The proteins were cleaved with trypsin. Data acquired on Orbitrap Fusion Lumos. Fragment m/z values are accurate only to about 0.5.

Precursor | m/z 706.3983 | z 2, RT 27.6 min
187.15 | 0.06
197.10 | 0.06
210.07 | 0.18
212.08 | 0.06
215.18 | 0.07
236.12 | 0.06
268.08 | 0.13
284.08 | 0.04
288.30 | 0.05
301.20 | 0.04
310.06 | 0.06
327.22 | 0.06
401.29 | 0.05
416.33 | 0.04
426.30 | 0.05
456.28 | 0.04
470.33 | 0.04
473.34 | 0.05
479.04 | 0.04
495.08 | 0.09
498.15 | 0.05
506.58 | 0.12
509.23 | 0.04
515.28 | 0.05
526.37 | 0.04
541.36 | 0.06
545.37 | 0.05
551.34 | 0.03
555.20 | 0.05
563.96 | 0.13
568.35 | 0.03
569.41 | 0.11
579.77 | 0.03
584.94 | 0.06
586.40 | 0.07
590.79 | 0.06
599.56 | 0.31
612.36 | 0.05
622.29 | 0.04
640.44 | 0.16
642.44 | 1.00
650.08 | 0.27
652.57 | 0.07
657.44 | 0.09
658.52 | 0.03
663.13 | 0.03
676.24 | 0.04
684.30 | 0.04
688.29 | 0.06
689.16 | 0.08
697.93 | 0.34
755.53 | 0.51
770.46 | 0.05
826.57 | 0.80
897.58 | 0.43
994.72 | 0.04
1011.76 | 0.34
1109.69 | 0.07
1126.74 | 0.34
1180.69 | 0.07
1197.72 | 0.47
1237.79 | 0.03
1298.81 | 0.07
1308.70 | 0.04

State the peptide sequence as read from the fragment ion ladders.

The precursor sits at m/z 706.3983 with charge 2+, so the neutral mass is 1410.782 Da.

y ions read from the C-terminal end; the starting point is water plus a proton (19.018):
y2 288.30: +269.28 = maybe L/I + R; order not shown
y3 416.33: +128.03 = K/Q
y4 545.37: +129.04 = E
y5 642.44: +97.07 = P
y6 755.53: +113.09 = L/I
y7 826.57: +71.04 = A
y8 897.58: +71.01 = A
y9 1011.76: +114.18 = N
y10 1126.74: +114.98 = D
y11 1197.72: +70.98 = A
y12 1298.81: +101.09 = T
From the final y ion to the full peptide (MH+): 112.98 = L/I

b series (read from the N-terminus; start 1.007, a proton):
b2 215.18: +214.17 = maybe D + V, or L/I + T; order not shown
b ion 401.29: +186.11 = maybe W, or A + D, or E + G, or S + V; order not shown
b ion 515.28: +113.99 = N
b ion 586.40: +71.12 = A
b ion 657.44: +71.04 = A
b ion 770.46: +113.02 = L/I
b ion 1237.79: +467.33 = a gap, not read here
MH+ less water exceeds the last b ion by 155.99, corresponding to R

Across the two ladders, b 1237.79 to the complement of y 288.30: 113.29 = L/I

The peptide comes out as LTADNAALPEKLR, calculated mass 1410.783 Da. These steps cannot tell L from I or K from Q.

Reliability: 99%
Labelled peaks:
| m/z | ion |
|---|---|
| 187.15 | a2 |
| 197.10 | b2-18 |
| 215.18 | b2 |
| 268.08 | b3-18 |
| 288.30 | y2 |
| 401.29 | b4 |
| 416.33 | y3 |
| 506.58 | y9^2 |
| 515.28 | b5 |
| 545.37 | y4 |
| 563.96 | y10^2 |
| 568.35 | b6-18 |
| 569.41 | b6-17 |
| 586.40 | b6 |
| 599.56 | y11^2 |
| 640.44 | b7-17 |
| 642.44 | y5 |
| 650.08 | y12^2 |
| 657.44 | b7 |
| 658.52 | b7+i |
| 755.53 | y6 |
| 770.46 | b8 |
| 826.57 | y7 |
| 897.58 | y8 |
| 994.72 | y9-17 |
| 1011.76 | y9 |
| 1109.69 | y10-17 |
| 1126.74 | y10 |
| 1180.69 | y11-17 |
| 1197.72 | y11 |
| 1237.79 | b12 |
| 1298.81 | y12 |